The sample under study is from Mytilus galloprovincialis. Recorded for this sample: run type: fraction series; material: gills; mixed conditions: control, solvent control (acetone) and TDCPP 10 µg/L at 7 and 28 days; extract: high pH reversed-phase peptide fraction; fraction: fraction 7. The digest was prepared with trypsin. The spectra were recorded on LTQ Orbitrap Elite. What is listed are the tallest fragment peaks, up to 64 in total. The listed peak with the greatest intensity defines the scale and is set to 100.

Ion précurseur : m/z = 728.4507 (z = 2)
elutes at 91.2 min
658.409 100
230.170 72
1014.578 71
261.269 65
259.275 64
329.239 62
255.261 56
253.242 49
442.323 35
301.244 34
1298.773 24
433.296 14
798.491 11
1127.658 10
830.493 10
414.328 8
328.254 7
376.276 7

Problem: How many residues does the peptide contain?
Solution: It contains 10 residues.

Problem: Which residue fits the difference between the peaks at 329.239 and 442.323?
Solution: The match is leucine or isoleucine (L/I): gap 113.084, residue mass 113.084.

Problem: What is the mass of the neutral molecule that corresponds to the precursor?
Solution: Using (m/z − 1.00728) × 2, the mass is 1454.887 Da.

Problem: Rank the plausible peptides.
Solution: [+229.1629]-VLPSTAPQGK[+229.1629]
Estimated confidence: 99%

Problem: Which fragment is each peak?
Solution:
mz,ion
230.170,tag ion
301.244,a1
329.239,b1
376.276,y1
414.328,a2
433.296,y2
442.323,b2
658.409,y4
798.491,b6
830.493,y6
1014.578,y8
1127.658,y9

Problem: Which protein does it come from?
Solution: Nesprin-1 (MGAL_10B088968, A0A8B6F2T3), residues 1596 to 1605.

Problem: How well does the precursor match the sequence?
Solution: m/z calculated: 728.4504. Resulting error: +0.4 ppm.